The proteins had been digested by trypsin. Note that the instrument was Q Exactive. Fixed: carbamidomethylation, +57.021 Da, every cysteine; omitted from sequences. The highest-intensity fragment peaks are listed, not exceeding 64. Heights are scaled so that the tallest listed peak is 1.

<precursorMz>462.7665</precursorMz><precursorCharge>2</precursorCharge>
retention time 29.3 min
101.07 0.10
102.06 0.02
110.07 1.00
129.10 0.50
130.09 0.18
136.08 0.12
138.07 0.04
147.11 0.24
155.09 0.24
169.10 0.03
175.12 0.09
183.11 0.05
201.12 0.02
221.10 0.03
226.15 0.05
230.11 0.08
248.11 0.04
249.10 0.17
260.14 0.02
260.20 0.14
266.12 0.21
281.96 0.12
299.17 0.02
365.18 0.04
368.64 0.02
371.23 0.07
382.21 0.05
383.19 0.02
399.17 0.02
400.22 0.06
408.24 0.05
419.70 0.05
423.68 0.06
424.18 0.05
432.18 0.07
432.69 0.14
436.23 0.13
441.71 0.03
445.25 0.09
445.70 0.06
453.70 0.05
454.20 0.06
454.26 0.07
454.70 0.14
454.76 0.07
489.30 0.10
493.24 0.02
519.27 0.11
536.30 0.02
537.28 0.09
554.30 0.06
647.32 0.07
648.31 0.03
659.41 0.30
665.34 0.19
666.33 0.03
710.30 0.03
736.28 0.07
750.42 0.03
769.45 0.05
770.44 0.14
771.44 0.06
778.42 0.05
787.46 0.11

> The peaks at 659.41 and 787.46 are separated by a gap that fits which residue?
A difference of 128.05 is observed; it matches glutamine (Q), residue mass 128.06.

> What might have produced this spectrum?
HQGITQLK
Conf.: very high, 99%

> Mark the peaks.
101.07 [immonium Q] | 110.07 [immonium H] | 129.10 [y1-18] | 130.09 [y1-17] | 147.11 [y1] | 230.11 [internal-TQ] | 248.11 [b2-18] | 249.10 [b2-17] | 260.14 [b5-18^2] | 260.20 [y2] | 266.12 [b2] | 299.17 [internal-QGI] | 371.23 [y3-17] | 400.22 [internal-QGIT] | 408.24 [a4] | 436.23 [b4] | 489.30 [y4] | 519.27 [b5-18] | 537.28 [b5] | 647.32 [b6-18] | 648.31 [b6-17] | 659.41 [y6] | 665.34 [b6] | 750.42 [a7] | 769.45 [y7-18] | 770.44 [y7-17] | 778.42 [b7] | 787.46 [y7]

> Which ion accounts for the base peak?
At m/z 110.07: immonium H, corresponding to the immonium ion of histidine.

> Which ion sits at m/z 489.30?
For m/z 489.30, the assignment is y4: the last 4 residues (TQLK), charge 1+.

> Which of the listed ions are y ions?
y1, y2, y4, y6 and y7.